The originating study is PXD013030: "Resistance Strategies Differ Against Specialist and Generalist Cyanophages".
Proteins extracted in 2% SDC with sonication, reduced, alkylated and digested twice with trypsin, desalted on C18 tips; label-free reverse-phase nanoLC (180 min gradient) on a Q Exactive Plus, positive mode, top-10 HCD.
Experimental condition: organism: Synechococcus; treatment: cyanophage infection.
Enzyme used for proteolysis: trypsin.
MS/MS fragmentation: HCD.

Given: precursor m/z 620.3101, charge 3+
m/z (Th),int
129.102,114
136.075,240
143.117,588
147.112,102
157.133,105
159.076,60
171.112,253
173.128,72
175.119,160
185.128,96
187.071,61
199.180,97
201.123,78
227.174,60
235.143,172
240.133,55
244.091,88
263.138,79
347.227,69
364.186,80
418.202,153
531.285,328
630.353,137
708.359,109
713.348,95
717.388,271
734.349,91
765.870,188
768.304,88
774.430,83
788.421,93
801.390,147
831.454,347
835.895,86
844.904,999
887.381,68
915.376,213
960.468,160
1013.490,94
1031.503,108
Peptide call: AVSADSSGAFIGGGELASLK, carrying a sodium ion in place of a proton (+21.982 Da) at an undetermined site
How sure: tentative
Neutral mass: 1857.908 Da
Fragment annotation: 129.10 y1-H2O; 143.12 a2; 147.11 y1; 157.13 int LA-CO; 159.08 int SA; 171.11 b2; 185.13 int LA; 187.07 int GE; 201.12 y4-NH3++; 240.13 b3-H2O; 244.09 int GGE; 347.23 y3; 765.87 y16++; 768.30 b9; 774.43 y8; 801.39 y17++; 831.45 y9; 835.90 y18-H2O++; 844.90 y18++; 887.38 a10; 915.38 b10